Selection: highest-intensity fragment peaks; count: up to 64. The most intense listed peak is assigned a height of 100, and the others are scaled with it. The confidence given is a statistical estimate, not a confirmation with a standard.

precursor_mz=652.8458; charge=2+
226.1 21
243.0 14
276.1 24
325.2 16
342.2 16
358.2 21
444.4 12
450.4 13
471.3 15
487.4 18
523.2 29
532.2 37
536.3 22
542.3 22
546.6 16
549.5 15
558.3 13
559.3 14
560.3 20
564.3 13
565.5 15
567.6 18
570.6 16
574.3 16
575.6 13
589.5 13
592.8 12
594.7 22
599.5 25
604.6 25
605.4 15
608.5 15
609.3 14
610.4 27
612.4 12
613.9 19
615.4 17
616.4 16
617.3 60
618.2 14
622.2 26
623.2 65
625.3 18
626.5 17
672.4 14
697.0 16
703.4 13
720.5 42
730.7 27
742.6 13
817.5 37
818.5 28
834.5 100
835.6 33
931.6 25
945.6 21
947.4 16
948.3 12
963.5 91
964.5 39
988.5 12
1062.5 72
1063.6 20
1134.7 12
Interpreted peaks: [(276.1, "y2"), (536.3, "y4"), (720.5, "y6"), (834.5, "y7"), (963.5, "y8"), (1062.5, "y9"), (532.2, "y9²⁺"), (243.0, "b2"), (342.2, "b3"), (471.3, "b4"), (672.4, "b6"), (703.4, "y6-NH3"), (226.1, "b2-NH3"), (325.2, "b3-NH3"), (835.6, "y7 M+1"), (964.5, "y8 M+1"), (1063.6, "y9 M+1")]
Proposed sequence: K(+43.01)AVENSPFLEK (likely) / (+43.01)-KAVENSPFLEK (unlikely)
Localization is not certain.
Neutral mass: 1303.677 Da

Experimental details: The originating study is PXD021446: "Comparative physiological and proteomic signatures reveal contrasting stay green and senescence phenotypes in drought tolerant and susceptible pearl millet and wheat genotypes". Organisms in this study: Triticum aestivum and [Pennisetum] glaucum subsp. monodii. SDS/phenol protein extraction, SDS-PAGE pre-fractionation, in-gel trypsin digestion; 1 µg peptides on EASY-Spray C18 50 cm column, 90 min gradient, nESI-MS/MS on LTQ Orbitrap Elite, top-20 CID data-dependent acquisition; NSAF label-free quantification. Sample conditions: extract: total protein, SDS-PAGE pre-fractionated, in-gel tryptic digest. enzyme=trypsin. The instrument was LTQ Orbitrap Elite, and the fragmentation method was CID. Fragments were measured at unit resolution, so match them within 0.5 m/z.